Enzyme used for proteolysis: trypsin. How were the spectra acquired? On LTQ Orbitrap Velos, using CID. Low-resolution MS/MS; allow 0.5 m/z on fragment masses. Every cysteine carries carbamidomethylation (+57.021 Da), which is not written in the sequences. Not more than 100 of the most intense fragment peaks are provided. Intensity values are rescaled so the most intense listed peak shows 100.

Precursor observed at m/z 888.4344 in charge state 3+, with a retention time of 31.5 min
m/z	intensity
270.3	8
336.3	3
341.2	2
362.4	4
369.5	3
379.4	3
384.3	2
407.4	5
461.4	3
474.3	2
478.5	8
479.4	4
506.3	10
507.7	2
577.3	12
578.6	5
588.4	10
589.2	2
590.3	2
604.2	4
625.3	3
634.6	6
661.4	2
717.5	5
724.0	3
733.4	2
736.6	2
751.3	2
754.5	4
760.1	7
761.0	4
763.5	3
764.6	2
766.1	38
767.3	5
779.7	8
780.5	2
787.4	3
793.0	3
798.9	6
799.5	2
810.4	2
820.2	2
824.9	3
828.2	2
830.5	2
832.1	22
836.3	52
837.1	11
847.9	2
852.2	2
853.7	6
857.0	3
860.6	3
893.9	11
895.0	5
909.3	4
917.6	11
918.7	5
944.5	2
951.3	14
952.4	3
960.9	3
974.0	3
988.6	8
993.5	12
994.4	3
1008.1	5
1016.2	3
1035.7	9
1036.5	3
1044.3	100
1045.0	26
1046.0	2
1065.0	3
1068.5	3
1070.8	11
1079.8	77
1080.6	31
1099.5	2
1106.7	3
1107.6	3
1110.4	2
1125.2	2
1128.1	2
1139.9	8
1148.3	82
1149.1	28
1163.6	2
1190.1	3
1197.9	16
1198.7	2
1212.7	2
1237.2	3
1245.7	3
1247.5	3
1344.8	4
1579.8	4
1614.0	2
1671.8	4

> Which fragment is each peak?
1044.3: y21²⁺
1148.3: y23²⁺
1079.8: y22²⁺
836.3: y17²⁺
832.1: y25³⁺
1197.9: y24²⁺
951.3: y19²⁺
993.5: b10
577.3: b6
917.6: y9 or b19²⁺
893.9: y18²⁺
1070.8: y22-H2O²⁺
506.3: b5
588.4: y6
478.5: a5
270.3: b3
779.7: y16²⁺
988.6: y10
1344.8: y14
1106.7: b11
994.4: b10 M+1
763.5: b8
974.0: b20²⁺
1107.6: b11 M+1
830.5: y8
474.3: y5
1212.7: y12-H2O
1163.6: b12
589.2: y6 M+1
764.6: b8 M+1

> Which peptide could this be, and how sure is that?
AVVVHAGEDDLGRGGNQASLENGNAGR, probability 0.99